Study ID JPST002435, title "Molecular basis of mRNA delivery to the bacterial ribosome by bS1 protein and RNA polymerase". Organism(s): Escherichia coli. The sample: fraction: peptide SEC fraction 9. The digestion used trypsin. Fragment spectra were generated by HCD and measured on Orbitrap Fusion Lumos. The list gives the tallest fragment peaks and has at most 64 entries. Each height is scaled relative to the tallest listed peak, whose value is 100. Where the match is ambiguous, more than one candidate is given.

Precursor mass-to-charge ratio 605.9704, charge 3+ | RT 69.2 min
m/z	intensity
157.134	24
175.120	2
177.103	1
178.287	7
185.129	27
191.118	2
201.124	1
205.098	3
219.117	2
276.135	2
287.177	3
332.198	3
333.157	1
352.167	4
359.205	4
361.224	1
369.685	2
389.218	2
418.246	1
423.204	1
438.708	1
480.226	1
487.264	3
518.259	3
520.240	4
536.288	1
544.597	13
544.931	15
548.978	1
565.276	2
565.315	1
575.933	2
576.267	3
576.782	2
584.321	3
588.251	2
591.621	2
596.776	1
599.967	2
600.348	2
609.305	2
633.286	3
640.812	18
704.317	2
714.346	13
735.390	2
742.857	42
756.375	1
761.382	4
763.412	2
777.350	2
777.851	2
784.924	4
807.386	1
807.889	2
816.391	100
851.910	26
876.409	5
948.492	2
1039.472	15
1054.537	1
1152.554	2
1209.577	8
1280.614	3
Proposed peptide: LAFGFAGIYDKDEAE[Methyl]R
Posterior probability: 0.45
Next best: LAFGFAGIYDKDE[Methyl]AER (0.40)
Localization is not certain.
Measured neutral mass: 1814.889 Da
Fragment matches (top candidate): a2 = 157.134; y1 = 175.120; FG-CO internal = 177.103; b2 = 185.129; FG internal = 205.098; AFG internal = 276.135; b3 = 332.198; GFAG internal = 333.157; FGF internal = 352.167; a4 = 361.224; b4 = 389.218; AFGF internal = 423.204; y7(2+) = 438.708; y4 = 518.259; y8(2+) = 520.240; b5 = 536.288; y14(3+) = 544.597; y14(3+) isotope = 544.931; y9(2+) = 576.782; y10-NH3(2+) = 596.776; p-H2O(3+) = 599.967; y5 = 633.286; y11(2+) = 640.812; b13(2+) = 714.346; y13(2+) = 742.857; y6 = 761.382; y14-H2O(2+) = 807.386; y14-H2O(2+) isotope = 807.889; y14(2+) = 816.391; y15(2+) = 851.910; y7 = 876.409; y8 = 1039.472; y9 = 1152.554; y10 = 1209.577; y11 = 1280.614